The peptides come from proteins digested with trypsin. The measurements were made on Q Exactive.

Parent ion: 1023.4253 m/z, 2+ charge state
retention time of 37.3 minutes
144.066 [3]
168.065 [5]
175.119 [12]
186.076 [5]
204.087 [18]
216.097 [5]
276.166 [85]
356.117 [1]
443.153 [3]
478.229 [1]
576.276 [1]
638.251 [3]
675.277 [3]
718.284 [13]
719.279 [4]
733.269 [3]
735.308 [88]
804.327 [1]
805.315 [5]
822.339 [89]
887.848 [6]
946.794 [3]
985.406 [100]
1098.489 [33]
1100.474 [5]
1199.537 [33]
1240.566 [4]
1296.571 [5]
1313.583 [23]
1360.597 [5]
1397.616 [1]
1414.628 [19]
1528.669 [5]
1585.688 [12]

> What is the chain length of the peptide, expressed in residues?
Residues: 20.

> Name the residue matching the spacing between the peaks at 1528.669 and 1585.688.
The peaks are 57.019 apart, matching glycine (G) with residue mass 57.021.

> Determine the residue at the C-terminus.
R, arginine.

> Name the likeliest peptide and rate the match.
1. GDSGGSGNTNTIYSPC[+57.0215]SDTR - 0.99

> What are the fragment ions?
y1 175.119, y2 276.166, y4 478.229, y5 638.251, y6 735.308, y7 822.339, y8 985.406, y9 1098.489, y10 1199.537, y11 1313.583, y12 1414.628, y13 1528.669, y14 1585.688, b9 733.269, y6-NH3 718.284, y7-H2O 804.327, y7-NH3 805.315, b5-H2O 356.117, b6-H2O 443.153, NT internal 216.097

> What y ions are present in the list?
y1, y2, y4, y5, y6, y7, y8, y9, y10, y11, y12, y13 and y14.

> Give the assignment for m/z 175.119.
The signal at m/z 175.119 is annotated y1: the last residue (R), charge 1+.

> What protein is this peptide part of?
Expp1 protein (At3g44150, Q8VZ18), residues 23 to 42; number of other genes with the same peptide: 2.

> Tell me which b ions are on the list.
b9.